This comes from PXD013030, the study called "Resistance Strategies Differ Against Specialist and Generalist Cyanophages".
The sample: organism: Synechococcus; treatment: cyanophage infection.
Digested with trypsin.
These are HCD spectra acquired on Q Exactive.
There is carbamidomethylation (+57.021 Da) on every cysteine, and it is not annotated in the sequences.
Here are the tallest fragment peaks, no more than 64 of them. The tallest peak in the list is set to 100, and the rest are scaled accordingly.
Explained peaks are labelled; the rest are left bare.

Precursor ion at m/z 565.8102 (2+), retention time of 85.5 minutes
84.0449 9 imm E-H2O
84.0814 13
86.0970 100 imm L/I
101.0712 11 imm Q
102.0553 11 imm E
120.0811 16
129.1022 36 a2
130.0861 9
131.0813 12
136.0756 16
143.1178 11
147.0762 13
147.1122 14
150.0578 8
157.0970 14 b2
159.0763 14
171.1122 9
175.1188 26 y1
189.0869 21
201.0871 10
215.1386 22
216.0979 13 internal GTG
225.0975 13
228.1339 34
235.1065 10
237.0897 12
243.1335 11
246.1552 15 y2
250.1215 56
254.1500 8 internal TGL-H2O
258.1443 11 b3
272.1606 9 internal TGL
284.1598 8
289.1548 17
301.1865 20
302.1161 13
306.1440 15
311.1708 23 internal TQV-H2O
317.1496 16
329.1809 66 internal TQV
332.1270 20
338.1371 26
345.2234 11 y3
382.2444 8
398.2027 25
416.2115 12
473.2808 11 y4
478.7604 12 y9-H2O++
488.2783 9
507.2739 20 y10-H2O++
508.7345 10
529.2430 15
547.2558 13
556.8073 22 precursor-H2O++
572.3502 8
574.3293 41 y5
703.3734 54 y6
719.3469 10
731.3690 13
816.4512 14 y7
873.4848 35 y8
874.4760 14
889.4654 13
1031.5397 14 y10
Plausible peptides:
1. VGTGLETQVAR	confident, 99%
Intensity explained: 49%
Measured neutral mass: 1129.606 Da